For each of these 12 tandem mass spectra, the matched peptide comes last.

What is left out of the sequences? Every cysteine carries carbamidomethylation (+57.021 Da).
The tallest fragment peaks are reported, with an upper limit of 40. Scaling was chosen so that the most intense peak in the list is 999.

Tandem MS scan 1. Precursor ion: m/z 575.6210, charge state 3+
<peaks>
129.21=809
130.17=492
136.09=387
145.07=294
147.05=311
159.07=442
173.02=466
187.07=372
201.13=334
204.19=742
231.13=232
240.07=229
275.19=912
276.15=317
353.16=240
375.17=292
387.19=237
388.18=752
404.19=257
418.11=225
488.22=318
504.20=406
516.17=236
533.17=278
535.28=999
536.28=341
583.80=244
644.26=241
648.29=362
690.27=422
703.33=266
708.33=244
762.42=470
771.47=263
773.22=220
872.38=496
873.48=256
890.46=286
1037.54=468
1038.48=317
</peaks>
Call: DGEEEKFQNLFLAGK
Confidence: 99%
Peak assignments:
147.05 → y1
204.19 → y2
275.19 → y3
388.18 → y4
535.28 → y5
648.29 → y6
762.42 → y7
890.46 → y8
1037.54 → y9
583.80 → y10++
173.02 → b2
418.11 → b7++
703.33 → y12-H2O++
145.07 → a2
536.28 → y5 M+1
1038.48 → y9 M+1

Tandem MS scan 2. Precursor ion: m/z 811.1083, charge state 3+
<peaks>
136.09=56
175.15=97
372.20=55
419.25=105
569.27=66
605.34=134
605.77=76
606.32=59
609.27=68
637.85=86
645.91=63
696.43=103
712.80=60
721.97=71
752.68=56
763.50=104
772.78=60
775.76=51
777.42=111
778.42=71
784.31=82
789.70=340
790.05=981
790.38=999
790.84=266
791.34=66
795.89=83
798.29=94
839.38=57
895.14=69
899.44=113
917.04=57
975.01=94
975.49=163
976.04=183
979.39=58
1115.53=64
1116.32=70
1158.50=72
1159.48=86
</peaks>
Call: YVRPPIIFGDIYRPHAM(+15.99)TIR
Confidence: 90%
Peak assignments:
175.15 → y1
419.25 → b3
839.38 → b7
1158.50 → b10
795.89 → b13++
372.20 → y3-NH3
979.39 → y8-H2O

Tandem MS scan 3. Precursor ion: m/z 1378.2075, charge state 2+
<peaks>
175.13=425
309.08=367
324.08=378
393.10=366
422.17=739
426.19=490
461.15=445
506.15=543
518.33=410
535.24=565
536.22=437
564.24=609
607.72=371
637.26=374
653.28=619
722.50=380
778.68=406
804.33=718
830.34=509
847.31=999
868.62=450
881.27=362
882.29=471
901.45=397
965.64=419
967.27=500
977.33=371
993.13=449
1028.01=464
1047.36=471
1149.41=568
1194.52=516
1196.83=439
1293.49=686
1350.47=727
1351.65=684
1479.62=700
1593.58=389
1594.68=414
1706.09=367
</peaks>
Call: VEPNPILTSVIIEGAEVFPESETER
Confidence: 90%
Peak assignments:
175.13 → y1
847.31 → y7
1293.49 → y11
1350.47 → y12
1479.62 → y13
422.17 → b4-H2O
1351.65 → y12 M+1

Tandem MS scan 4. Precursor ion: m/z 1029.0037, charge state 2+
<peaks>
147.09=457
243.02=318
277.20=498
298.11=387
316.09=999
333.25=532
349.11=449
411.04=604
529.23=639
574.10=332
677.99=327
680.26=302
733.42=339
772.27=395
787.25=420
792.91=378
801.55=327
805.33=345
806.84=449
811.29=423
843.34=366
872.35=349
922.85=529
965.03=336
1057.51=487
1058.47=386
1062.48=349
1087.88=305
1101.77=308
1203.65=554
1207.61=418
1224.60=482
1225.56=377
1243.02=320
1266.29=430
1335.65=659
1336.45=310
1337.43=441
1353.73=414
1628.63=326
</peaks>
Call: EGEIYLQYNHNYLSSVK
Confidence: 90%
Peak assignments:
147.09 → y1
333.25 → y3
1224.60 → y10
733.42 → y12++
1628.63 → y13
316.09 → b3
298.11 → b3-H2O
1225.56 → y10 M+1

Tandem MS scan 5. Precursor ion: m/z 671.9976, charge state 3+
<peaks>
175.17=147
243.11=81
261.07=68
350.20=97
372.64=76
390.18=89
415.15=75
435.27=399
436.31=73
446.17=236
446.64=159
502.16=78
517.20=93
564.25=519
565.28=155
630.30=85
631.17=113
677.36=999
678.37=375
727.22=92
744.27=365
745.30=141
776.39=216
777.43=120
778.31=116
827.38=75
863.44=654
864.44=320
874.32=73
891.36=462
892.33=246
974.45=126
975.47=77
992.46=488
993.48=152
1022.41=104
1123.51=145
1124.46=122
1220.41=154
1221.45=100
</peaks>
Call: IPSGM(+15.99)QNFMESVLEFIR
Confidence: 98%
Peak assignments:
175.17 → y1
435.27 → y3
564.25 → y4
677.36 → y5
776.39 → y6
863.44 → y7
992.46 → y8
1123.51 → y9
502.16 → b5
630.30 → b6
744.27 → b7
372.64 → b7++
891.36 → b8
446.17 → b8++
1022.41 → b9
974.45 → y8-H2O
727.22 → b7-NH3
874.32 → b8-NH3
1220.41 → b11-H2O
436.31 → y3 M+1
565.28 → y4 M+1
678.37 → y5 M+1
745.30 → b7 M+1
777.43 → y6 M+1
864.44 → y7 M+1
892.33 → b8 M+1
993.48 → y8 M+1
1124.46 → y9 M+1
1221.45 → b11-H2O M+1

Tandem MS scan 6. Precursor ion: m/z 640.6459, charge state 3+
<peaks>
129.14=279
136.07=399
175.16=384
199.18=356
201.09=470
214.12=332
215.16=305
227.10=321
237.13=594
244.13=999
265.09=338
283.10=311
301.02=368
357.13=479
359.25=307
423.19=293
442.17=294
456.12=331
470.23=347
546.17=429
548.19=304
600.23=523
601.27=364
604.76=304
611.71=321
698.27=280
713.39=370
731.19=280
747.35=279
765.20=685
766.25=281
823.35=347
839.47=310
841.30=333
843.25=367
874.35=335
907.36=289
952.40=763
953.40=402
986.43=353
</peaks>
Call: TYAEDNALAEELLQDPK
Confidence: 90%
Peak assignments:
244.13 → y2
359.25 → y3
600.23 → y5
713.39 → y6
265.09 → b2
765.20 → b7
129.14 → y1-H2O
747.35 → b7-H2O
237.13 → a2
136.07 → imm Y
766.25 → b7 M+1

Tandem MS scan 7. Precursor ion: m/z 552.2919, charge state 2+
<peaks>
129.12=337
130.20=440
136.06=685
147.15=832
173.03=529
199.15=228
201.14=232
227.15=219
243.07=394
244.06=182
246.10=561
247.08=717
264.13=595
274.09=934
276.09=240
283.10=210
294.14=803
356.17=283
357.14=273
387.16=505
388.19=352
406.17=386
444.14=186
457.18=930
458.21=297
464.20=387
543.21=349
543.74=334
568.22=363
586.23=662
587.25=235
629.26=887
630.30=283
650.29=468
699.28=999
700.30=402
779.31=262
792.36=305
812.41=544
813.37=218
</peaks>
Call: QYILEYFK
Confidence: 99%
Peak assignments:
147.15 → y1
294.14 → y2
457.18 → y3
586.23 → y4
699.28 → y5
812.41 → y6
129.12 → y1-H2O
276.09 → y2-H2O
274.09 → b2-H2O
387.16 → b3-H2O
629.26 → b5-H2O
792.36 → b6-H2O
264.13 → a2
543.21 → precursor-H2O++
136.06 → imm Y
458.21 → y3 M+1
587.25 → y4 M+1
700.30 → y5 M+1
813.37 → y6 M+1

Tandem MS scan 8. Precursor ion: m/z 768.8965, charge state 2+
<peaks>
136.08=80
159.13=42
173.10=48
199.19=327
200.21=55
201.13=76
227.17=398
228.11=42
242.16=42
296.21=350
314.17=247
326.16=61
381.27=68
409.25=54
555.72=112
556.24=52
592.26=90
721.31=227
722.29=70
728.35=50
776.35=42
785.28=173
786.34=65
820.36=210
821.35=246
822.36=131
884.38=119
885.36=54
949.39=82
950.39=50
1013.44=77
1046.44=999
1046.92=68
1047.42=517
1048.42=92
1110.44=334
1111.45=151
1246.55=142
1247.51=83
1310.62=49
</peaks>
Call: LLSLPEVGGWYM(+15.99)R
Confidence: 99%
Peak assignments:
728.35 → y5
785.28 → y6
884.38 → y7
1013.44 → y8
1110.44 → y9
555.72 → y9++
1310.62 → y11
227.17 → b2
314.17 → b3
296.21 → b3-H2O
409.25 → b4-H2O
199.19 → a2
136.08 → imm Y
159.13 → imm W
786.34 → y6 M+1
885.36 → y7 M+1
1111.45 → y9 M+1

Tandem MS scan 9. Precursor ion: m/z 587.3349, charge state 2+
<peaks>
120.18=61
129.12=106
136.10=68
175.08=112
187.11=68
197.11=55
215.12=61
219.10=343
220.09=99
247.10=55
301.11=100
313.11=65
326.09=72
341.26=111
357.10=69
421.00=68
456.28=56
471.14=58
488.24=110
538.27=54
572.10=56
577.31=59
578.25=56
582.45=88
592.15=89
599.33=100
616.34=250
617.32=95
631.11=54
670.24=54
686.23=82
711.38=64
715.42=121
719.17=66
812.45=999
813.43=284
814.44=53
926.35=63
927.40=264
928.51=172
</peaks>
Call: FVDPVQLLSR
Confidence: 99%
Peak assignments:
175.08 → y1
488.24 → y4
616.34 → y5
715.42 → y6
812.45 → y7
927.40 → y8
247.10 → b2
686.23 → b6
357.10 → y3-H2O
599.33 → y5-NH3
219.10 → a2
617.32 → y5 M+1
813.43 → y7 M+1
928.51 → y8 M+1

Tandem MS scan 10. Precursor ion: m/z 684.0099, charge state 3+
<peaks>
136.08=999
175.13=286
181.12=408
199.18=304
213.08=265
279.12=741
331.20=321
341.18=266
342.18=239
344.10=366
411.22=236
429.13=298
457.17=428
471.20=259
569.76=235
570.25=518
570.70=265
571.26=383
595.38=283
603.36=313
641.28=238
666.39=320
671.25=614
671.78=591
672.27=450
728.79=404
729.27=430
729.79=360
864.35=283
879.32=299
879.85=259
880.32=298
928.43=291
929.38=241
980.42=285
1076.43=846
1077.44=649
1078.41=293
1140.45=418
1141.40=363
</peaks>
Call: IIDEVIQVPDSEAM(+15.99)VYGR
Confidence: 90%
Peak assignments:
175.13 → y1
641.28 → y5
928.43 → y8
1140.45 → y10
570.70 → y10++
471.20 → b4
570.25 → b5
199.18 → a2
136.08 → imm Y
1141.40 → y10 M+1

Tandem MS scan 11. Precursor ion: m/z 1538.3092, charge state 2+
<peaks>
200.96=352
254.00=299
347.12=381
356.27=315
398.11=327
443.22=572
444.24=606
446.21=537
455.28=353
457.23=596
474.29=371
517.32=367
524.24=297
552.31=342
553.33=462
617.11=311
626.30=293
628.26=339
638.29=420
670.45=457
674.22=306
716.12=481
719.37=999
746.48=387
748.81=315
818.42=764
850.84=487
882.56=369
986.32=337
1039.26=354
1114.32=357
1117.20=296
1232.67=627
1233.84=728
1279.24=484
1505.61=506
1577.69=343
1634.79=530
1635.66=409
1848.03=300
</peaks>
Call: TVLELGGSDPFIVLESADLETAVTTAVTAR
Confidence: 90%
Peak assignments:
347.12 → y3
446.21 → y4
517.32 → y5
719.37 → y7
818.42 → y8
1232.67 → y12
1505.61 → y15
1634.79 → y16
200.96 → b2
443.22 → b4
670.45 → b7
1635.66 → y16 M+1

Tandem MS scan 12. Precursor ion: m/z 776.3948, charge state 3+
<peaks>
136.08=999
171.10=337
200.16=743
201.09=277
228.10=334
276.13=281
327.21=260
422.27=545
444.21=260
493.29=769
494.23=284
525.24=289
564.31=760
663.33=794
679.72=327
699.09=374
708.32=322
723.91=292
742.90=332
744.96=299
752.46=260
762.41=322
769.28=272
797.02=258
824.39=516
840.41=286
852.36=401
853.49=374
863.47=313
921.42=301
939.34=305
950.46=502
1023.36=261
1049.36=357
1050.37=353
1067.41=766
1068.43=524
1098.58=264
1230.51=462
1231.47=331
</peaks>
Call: NLAVHSTESQYFSTVVAAFQK
Confidence: 99%
Peak assignments:
422.27 → y3
493.29 → y4
564.31 → y5
663.33 → y6
762.41 → y7
863.47 → y8
950.46 → y9
228.10 → b2
852.36 → b8
939.34 → b9
1067.41 → b10
1230.51 → b11
921.42 → b9-H2O
525.24 → b10-H2O++
723.91 → b13-H2O++
200.16 → a2
136.08 → imm Y
494.23 → y4 M+1
1068.43 → b10 M+1
1231.47 → b11 M+1

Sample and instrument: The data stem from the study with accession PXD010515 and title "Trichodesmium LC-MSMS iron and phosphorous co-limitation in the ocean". Sample organism: Trichodesmium erythraeum IMS101. Sample details: strain: IMS101. Enzyme: trypsin. Measured on Orbitrap Fusion. Fragment tolerance: 0.5 m/z.